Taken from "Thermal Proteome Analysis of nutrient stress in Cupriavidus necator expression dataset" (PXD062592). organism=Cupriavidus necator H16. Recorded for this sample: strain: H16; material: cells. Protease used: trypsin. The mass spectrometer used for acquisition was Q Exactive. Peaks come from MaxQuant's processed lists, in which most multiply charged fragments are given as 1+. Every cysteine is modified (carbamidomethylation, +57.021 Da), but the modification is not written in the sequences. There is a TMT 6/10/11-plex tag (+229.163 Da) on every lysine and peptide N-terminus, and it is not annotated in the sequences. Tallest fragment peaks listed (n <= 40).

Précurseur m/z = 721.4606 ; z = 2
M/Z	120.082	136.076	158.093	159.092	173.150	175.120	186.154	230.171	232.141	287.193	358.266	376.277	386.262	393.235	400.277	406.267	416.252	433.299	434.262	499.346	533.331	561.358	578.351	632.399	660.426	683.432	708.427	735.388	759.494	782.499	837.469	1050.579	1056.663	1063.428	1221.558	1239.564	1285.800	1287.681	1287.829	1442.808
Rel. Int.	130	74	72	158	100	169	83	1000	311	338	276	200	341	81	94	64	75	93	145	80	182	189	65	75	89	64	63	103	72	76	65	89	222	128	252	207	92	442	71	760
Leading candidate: GVPTVVVQGK - 0.99
Mass error: -0.2 ppm
Explained intensity: 41%
Bonds covered: 7 of 9
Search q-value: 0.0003
From protein: Thiol:disulfide interchange protein (H16_A0161, Q0KFA8)
Cleavage: one end was not made by the enzyme
Order taken from the database: P3-V5
Peak identities:
mz,ion
230.171,whole tag
386.262,b2
287.193,b1
358.266,a2
1056.663,y8
376.277,y1
561.358,y3
433.299,y2
660.426,y4
782.499,b6
759.494,y5
683.432,b5